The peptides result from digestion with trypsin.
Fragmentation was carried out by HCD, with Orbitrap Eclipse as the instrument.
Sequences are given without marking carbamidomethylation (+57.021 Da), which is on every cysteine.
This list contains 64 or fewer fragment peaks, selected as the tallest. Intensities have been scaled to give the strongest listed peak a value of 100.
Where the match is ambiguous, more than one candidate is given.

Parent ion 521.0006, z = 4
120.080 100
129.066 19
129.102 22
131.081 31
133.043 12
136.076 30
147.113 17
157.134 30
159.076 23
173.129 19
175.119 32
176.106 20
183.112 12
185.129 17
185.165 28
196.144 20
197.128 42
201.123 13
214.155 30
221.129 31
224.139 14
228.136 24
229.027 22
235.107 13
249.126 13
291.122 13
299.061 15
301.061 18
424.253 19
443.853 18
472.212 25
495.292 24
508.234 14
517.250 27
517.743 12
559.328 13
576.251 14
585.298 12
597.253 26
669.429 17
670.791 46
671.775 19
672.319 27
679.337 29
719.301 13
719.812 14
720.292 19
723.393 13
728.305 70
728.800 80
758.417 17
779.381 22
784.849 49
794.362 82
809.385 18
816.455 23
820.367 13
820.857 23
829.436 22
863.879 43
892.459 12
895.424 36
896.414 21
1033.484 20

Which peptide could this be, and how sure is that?
1. QIISALDFCHSHSICHR (0.99)

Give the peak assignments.
120.080 F immonium | 131.081 internal SA-CO | 133.043 C(cam) immonium | 157.134 internal AL-CO | 159.076 internal SA | 173.129 internal IS-CO | 175.119 y1 | 183.112 internal IS-H2O | 185.129 internal AL | 201.123 internal IS | 214.155 a2 | 224.139 b2-H2O | 424.253 b4-H2O | 472.212 y3 | 495.292 b5-H2O | 508.234 y8-H2O(2+) | 517.250 y8(2+) | 576.251 y14(3+) | 585.298 y4 | 597.253 y9(2+) | 670.791 y10(2+) | 672.319 y5 | 719.301 y11-H2O(2+) | 723.393 b7-H2O | 728.305 y11(2+) | 728.800 y11(2+) iso1 | 784.849 y12(2+) | 809.385 y6 | 820.367 y13(2+) | 863.879 y14(2+) | 896.414 y7 | 1033.484 y8

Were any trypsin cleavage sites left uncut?
No, none.